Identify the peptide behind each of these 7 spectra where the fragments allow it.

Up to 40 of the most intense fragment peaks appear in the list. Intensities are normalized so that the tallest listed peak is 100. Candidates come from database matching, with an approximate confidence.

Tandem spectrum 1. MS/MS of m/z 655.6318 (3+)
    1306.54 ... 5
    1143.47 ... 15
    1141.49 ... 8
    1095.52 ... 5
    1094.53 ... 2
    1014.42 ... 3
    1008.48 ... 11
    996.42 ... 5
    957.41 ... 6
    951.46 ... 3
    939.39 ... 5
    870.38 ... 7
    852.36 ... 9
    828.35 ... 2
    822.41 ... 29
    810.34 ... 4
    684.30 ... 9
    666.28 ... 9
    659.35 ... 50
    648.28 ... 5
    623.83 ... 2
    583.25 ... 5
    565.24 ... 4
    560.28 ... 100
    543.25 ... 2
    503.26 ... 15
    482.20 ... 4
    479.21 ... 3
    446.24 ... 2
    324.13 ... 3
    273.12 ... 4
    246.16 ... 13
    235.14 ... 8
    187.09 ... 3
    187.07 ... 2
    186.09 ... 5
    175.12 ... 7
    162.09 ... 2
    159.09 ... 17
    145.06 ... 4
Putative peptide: ANSSFTAYDNRMLGMER at M+2 (30%) / something else (70%)
What each peak is: [(175.12, "y1"), (957.41, "b9"), (186.09, "b2"), (939.39, "b9-H2O"), (273.12, "b3")]

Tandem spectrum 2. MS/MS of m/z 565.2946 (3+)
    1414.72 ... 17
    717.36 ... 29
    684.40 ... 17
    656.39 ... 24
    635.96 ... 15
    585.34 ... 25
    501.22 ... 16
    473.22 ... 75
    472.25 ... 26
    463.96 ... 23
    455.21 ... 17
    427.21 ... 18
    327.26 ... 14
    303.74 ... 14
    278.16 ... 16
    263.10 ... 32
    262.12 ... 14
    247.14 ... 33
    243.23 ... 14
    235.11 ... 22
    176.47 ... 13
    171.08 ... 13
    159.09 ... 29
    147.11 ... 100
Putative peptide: SIRDIVEYYYLMK at M+1 (99%)
Monoisotopic mass: 1691.8593 Da; Source protein: DIOX_N domain-containing protein (lin-40, O61907); Species: Caenorhabditis elegans
What each peak is: [(147.11, "y1"), (717.36, "y5"), (472.25, "b4"), (585.34, "b5"), (684.40, "b6"), (278.16, "y2")]

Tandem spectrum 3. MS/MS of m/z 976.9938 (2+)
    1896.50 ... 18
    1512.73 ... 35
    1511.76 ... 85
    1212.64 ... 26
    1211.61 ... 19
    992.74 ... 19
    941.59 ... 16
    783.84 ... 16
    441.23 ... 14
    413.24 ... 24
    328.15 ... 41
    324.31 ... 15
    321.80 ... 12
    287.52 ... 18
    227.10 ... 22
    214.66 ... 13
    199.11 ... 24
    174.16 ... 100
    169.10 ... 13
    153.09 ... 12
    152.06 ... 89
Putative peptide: TPEIPAMPTPLAC[Carbamidomethyl]SPAAAR at M+2 (60%) / something else (40%)
What each peak is: [(328.15, "b3"), (413.24, "a4"), (199.11, "b2"), (1211.61, "y12"), (441.23, "b4")]

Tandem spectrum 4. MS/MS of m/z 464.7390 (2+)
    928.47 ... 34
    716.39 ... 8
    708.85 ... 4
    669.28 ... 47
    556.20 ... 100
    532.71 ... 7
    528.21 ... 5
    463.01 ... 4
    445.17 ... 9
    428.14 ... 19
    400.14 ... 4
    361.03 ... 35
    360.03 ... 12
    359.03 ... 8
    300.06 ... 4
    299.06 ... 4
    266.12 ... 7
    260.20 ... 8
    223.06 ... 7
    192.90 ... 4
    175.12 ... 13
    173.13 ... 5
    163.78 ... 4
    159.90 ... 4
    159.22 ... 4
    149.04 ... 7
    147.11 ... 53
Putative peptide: C[Pyro-carbamidomethyl]FHQLIK (55%) / something else (45%)
What each peak is: [(556.20, "b4"), (147.11, "y1"), (669.28, "b5"), (928.47, "p"), (428.14, "b3"), (260.20, "y2"), (266.12, "HQ internal"), (528.21, "a4"), (400.14, "a3")]

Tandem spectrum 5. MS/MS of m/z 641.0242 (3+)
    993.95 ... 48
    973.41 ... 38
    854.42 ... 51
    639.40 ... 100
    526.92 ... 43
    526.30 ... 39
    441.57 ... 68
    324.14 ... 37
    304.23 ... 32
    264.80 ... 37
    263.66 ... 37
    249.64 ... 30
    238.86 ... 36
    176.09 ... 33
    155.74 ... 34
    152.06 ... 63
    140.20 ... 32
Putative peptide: RVAAQIISNIYSLTENK at M+1 (50%) / something else (50%)
What each peak is: [(639.40, "b6"), (854.42, "y7"), (526.30, "b5"), (263.66, "b5^2")]

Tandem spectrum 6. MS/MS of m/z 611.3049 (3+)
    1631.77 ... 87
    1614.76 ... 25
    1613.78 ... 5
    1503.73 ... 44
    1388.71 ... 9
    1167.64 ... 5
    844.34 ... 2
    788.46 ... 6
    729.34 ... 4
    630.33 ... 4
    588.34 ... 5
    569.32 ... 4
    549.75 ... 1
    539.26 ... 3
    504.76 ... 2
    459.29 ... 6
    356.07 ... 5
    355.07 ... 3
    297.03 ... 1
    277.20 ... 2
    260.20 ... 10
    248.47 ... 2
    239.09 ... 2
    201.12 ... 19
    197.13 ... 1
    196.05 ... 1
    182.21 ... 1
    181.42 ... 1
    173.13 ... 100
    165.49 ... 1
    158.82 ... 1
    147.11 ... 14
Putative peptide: SLQDEERAN[Deamidated]TVEAQLK (95%)
Monoisotopic mass: 1830.8959 Da; Source protein: Tropomyosin isoforms a/b/d/f (lev-11, Q22866); Species: Caenorhabditis elegans
What each peak is: [(173.13, "a2"), (1631.77, "y14"), (1503.73, "y13"), (1614.76, "y14-NH3"), (201.12, "b2"), (147.11, "y1"), (260.20, "y2"), (1388.71, "y12"), (788.46, "y7"), (459.29, "y4"), (588.34, "y5"), (1613.78, "y14-H2O"), (630.33, "y11^2")]

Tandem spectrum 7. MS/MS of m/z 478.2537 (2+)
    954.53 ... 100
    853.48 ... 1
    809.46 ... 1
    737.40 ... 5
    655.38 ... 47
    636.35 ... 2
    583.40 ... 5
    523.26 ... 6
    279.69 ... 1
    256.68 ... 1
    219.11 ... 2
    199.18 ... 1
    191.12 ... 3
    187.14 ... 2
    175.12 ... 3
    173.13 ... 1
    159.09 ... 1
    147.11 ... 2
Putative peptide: FATIYGQR (90%)
Monoisotopic mass: 954.4923 Da; Source protein: Probable methylcrotonoyl-CoA carboxylase beta chain, mitochondrial (mccc-2, P34385); Species: Caenorhabditis elegans
What each peak is: [(523.26, "y4"), (737.40, "y6"), (191.12, "a2"), (175.12, "y1"), (219.11, "b2"), (636.35, "y5")]

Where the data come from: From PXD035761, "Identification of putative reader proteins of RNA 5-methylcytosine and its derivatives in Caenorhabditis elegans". Origin (species): Caenorhabditis elegans. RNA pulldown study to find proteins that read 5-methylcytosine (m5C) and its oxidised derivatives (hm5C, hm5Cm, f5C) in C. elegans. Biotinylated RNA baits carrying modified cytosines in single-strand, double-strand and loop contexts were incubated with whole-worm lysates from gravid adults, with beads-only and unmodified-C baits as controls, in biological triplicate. Digested with trypsin. Mass spectrometer used: Q Exactive. The software merged each recognised isotope cluster into one peak at charge 1.